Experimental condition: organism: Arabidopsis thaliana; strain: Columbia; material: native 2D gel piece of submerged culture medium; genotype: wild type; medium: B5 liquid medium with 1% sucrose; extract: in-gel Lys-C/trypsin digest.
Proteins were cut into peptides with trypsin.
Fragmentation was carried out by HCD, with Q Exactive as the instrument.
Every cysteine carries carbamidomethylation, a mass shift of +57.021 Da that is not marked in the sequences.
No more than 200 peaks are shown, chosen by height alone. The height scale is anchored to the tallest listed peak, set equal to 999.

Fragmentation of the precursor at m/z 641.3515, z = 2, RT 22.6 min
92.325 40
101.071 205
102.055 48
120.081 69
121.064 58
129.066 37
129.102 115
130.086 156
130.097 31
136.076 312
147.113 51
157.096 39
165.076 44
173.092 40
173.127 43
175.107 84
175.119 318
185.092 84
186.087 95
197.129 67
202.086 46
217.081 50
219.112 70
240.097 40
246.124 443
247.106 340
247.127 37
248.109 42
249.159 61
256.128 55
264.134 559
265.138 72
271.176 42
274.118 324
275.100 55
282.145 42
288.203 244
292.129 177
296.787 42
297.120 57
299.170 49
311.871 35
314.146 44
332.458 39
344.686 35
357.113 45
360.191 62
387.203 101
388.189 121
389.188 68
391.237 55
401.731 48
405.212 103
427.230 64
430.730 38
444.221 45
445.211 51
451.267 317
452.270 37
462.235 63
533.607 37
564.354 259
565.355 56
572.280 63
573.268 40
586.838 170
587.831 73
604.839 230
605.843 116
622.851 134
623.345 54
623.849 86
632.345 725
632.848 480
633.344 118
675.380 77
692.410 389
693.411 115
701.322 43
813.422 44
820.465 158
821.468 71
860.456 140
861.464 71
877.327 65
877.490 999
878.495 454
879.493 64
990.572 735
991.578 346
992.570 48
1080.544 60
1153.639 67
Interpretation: QYLGQQLYLR
Certainty: 0.99
Could also be: n/a
PTMs: none
Molecular formula: C59H92N16O16
Mass error: +0.6 ppm
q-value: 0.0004
Order taken from the database: none
Marked peaks: 101.071 a1, 136.076 Imm-Y, 175.119 y1, 186.087 internal GQ, 264.134 a2, 265.138 a2 isotope, 271.176 y2-NH3, 274.118 b2-H2O, 275.100 b2-NH3, 288.203 y2, 292.129 b2, 299.170 internal LGQ, 314.146 internal GQQ, 387.203 b3-H2O, 388.189 b3-NH3, 389.188 b3-NH3 isotope, 405.212 b3, 427.230 internal LGQQ, 430.730 y7-NH3^2, 444.221 b4-H2O, 445.211 b4-NH3, 451.267 y3, 452.270 y3 isotope, 462.235 b4, 564.354 y4, 565.355 y4 isotope, 572.280 b5-H2O, 573.268 b5-NH3, 632.345 p-H2O^2, 632.848 p-H2O^2 isotope, 633.344 p-H2O^2 2nd isotope, 675.380 y5-NH3, 692.410 y5, 693.411 y5 isotope, 701.322 b6-NH3, 813.422 b7-H2O, 820.465 y6, 821.468 y6 isotope, 860.456 y7-NH3, 861.464 y7-NH3 isotope, 877.490 y7, 878.495 y7 isotope, 879.493 y7 2nd isotope, 990.572 y8, 991.578 y8 isotope, 1153.639 y9